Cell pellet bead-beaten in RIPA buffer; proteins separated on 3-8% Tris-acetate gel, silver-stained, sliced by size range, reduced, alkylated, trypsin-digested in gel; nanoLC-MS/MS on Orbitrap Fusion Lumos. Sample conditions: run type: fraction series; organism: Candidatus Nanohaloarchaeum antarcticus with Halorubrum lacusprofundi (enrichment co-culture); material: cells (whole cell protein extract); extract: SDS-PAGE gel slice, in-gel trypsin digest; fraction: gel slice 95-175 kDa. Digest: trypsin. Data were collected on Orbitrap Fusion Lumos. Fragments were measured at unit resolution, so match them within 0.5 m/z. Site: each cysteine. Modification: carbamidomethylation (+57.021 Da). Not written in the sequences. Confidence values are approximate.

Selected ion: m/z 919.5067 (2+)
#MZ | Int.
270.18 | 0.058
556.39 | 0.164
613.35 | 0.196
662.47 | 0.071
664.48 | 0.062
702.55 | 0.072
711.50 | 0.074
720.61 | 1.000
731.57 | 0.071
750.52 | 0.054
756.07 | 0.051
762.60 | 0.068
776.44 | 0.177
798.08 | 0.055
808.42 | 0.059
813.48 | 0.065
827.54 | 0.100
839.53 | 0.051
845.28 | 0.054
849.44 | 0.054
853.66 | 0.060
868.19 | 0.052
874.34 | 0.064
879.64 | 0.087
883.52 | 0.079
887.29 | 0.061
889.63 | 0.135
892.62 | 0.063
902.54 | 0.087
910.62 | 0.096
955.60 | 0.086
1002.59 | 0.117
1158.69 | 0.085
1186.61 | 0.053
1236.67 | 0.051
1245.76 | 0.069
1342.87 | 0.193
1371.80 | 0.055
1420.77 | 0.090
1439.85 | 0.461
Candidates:
  LGVEPPSGVLLYGPPGTGK (99%)
Modifications: none
Elemental formula: C85H136N20O25
Explained intensity: 64%
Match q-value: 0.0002
Precursor neutral mass: 1836.999 Da
Order taken from the database: L1-V3, G8-V9, P14-K19
Fragment ions:
mz,ion
720.61,y15++
1439.85,y15
613.35,y7
1342.87,y14
776.44,y8
556.39,y6
889.63,y9
1002.59,y10
910.62,precursor-H2O++
1158.69,y12
711.50,y15-H2O++
662.47,b7-H2O
1245.76,y13
808.42,a9
270.18,b3